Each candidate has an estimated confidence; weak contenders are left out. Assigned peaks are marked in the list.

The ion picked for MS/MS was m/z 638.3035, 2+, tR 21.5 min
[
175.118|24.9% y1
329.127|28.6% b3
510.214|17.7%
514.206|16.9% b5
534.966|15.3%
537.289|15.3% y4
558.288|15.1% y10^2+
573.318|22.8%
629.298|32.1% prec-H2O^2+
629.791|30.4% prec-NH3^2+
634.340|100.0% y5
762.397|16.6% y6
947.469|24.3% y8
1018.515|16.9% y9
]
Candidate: C(cam)PAGQQPPQHR, probability 99%
Intensity explained: 85%
Backbone bonds with an ion: 7 of 10
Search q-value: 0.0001
Source protein: Neurabin-2 (PPP1R9B, Q96SB3)
Organism: Homo sapiens
Measured neutral mass: 1274.592 Da
Stretches of unproven order: G4-Q5, P8-H10

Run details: The sample is from Homo sapiens. Sample details: strain: MiaPaCa-2; material: cell lysate immunoprecipitate; genotype: Flag-NUPR1 overexpression; treatment: glucose starvation; time: 24 h; extract: anti-Flag immunoprecipitation. Protease used: trypsin. Fragmentation by HCD; spectra measured on Q Exactive Plus.